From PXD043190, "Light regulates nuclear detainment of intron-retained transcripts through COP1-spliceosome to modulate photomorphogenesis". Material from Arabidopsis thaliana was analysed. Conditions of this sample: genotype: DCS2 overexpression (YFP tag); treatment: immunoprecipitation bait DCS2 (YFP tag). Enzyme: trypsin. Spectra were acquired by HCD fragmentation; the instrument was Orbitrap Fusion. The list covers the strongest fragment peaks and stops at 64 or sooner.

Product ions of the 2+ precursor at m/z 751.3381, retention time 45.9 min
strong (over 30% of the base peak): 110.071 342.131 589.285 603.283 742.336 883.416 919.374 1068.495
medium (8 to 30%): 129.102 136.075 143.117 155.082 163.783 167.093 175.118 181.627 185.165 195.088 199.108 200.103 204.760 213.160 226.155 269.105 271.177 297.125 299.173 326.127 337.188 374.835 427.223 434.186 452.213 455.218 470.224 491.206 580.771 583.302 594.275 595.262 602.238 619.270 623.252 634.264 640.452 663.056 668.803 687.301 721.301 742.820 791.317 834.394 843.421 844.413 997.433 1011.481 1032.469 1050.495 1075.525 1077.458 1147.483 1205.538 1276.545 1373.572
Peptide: KPEDIGAGDQGHMF
Certainty: high
Alternatives: none
Mods: none; Precursor error: -3.4 ppm; Bond coverage: 11 of 13; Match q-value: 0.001; Species: Arabidopsis thaliana; Order taken from the database: G6-A7, G8-D9
Annotated peaks: 297.13 = y2; 434.19 = y3; 491.21 = y4; 619.27 = y5; 791.32 = y7; 919.37 = y9; 1032.47 = y10; 1147.48 = y11; 1276.55 = y12; 1373.57 = y13; 687.30 = y13++; 226.16 = b2; 470.22 = b4; 583.30 = b5; 883.42 = b9; 1011.48 = b10; 1068.50 = b11; 1205.54 = b12; 603.28 = b12++; 668.80 = b13++; 602.24 = y5-NH3; 337.19 = b3-H2O; 452.21 = b4-H2O; 1050.50 = b11-H2O; 594.28 = b12-H2O++; 742.34 = p-H2O++; 742.82 = p-NH3++; 167.09 = GH-CO internal; 195.09 = GH internal; 269.11 = HM internal; 299.17 = IGAG internal; 326.13 = GHM internal; 342.13 = PED internal; 110.07 = Imm-H